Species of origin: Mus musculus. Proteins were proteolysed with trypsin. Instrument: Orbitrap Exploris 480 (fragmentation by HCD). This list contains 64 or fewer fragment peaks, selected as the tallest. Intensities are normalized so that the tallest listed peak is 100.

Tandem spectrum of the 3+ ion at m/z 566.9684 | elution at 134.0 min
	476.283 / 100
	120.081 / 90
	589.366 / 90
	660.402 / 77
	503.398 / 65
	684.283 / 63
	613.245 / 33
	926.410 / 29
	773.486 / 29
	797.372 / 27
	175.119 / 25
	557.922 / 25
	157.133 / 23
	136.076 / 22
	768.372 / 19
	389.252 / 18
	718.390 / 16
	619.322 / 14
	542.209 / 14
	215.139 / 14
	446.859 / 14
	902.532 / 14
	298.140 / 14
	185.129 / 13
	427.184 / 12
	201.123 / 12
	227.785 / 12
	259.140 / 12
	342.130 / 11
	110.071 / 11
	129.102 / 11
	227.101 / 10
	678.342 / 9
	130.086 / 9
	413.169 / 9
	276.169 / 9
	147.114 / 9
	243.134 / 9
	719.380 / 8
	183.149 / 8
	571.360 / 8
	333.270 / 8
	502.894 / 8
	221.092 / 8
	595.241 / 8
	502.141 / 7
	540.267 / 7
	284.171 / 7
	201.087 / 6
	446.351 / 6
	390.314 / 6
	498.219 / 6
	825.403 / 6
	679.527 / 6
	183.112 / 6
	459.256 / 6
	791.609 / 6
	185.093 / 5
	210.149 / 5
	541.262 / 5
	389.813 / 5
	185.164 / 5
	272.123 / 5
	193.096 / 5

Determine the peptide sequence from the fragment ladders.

Neutral mass 1697.883 Da (precursor m/z 566.9684, 3+).

The y series is read from the C-terminus and starts from water plus a proton (19.018):
y1 175.119: +156.101 = R
y2 276.169: +101.050 = T
y3 389.252: +113.083 = L/I
y4 476.283: +87.031 = S
y5 589.366: +113.083 = L/I
y6 660.402: +71.036 = A
y7 773.486: +113.084 = L/I
y8 902.532: +129.046 = E
Between the last y ion and the whole peptide (MH+): 796.36 = a stretch that the mass alone does not identify

b ladder, read from the N-terminal end, beginning with a proton (1.007):
b? 342.130: +341.123 = a stretch that the mass alone does not identify
b? 413.169: +71.039 = A
b? 542.209: +129.040 = E
b? 613.245: +71.036 = A
b? 684.283: +71.038 = A
b? 797.372: +113.089 = L/I
b? 926.410: +129.038 = E

Partial sequence: {341.123}AEAALELALSLTR. I and L are not distinguished.

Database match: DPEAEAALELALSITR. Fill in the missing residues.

- DPE: calculated 341.122, observed 341.123
Total: 1697.884 Da calculated, 1697.883 Da from the precursor.

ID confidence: very strong
Identified fragments: 476.28 is y4, 589.37 is y5, 660.40 is y6, 684.28 is b7, 613.25 is b6, 926.41 is b9, 773.49 is y7, 797.37 is b8, 175.12 is y1, 157.13 is internal AL-CO, 389.25 is y3, 542.21 is b5, 215.14 is internal IT, 902.53 is y8, 298.14 is internal PEA, 185.13 is internal AL, 427.18 is internal PEAE, 201.12 is internal LS, 259.14 is y2-NH3, 342.13 is b3, 227.10 is internal PE, 413.17 is b4, 276.17 is y2, 243.13 is internal LE, 571.36 is y5-H2O, 595.24 is b6-H2O, 201.09 is internal EA, 498.22 is internal PEAEA, 183.11 is internal LS-H2O, 459.26 is y4-NH3, 185.09 is a2, 272.12 is internal AEA